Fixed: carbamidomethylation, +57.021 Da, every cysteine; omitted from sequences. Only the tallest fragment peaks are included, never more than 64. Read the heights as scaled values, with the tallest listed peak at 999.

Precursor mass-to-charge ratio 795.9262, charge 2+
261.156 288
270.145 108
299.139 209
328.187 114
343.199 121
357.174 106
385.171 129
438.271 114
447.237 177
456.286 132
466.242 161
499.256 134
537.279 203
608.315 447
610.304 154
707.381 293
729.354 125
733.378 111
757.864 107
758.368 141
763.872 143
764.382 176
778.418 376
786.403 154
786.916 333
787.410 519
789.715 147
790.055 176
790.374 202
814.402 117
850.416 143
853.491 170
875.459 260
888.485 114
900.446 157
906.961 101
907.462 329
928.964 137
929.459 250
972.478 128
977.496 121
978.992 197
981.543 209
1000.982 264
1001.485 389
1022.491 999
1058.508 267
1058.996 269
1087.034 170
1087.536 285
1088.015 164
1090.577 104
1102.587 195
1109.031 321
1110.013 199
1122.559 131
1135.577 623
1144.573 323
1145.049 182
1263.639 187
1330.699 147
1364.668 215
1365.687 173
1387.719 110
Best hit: LLTQIDEAVAAYQR
Match confidence: confident, 99%
Modified residues: none
Elemental formula: C70H115N19O23
Calculated monoisotopic mass: 1589.8413 Da
Explained intensity: 37%
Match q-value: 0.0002
Protein: PilG (pilG, O30384)
Protein positions: 242-255
Precursor neutral mass: 1589.838 Da
Peak identities:
| m/z | ion |
|---|---|
| 343.199 | int(LTQ) |
| 438.271 | b4-H2O |
| 456.286 | b4 |
| 466.242 | y3 |
| 537.279 | y4 |
| 608.315 | y5 |
| 707.381 | y6 |
| 778.418 | y7 |
| 786.916 | p-H2O++ |
| 787.410 | p-NH3++ |
| 907.462 | y8 |
| 1022.491 | y9 |
| 1135.577 | y10 |
| 1263.639 | y11 |
| 1364.668 | y12 |

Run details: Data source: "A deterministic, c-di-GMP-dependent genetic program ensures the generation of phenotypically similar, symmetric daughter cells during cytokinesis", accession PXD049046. Derived from Myxococcus xanthus. Recorded for this sample: material: cells; treatment: biotin 100 µM and cephalexin 35 µg/ml; time: 4 h; medium: 1% CTT liquid medium; extract: streptavidin enrichment of biotinylated proteins, on-bead tryptic digest. The proteins underwent trypsin digestion. Instrument: Orbitrap Exploris 480, HCD.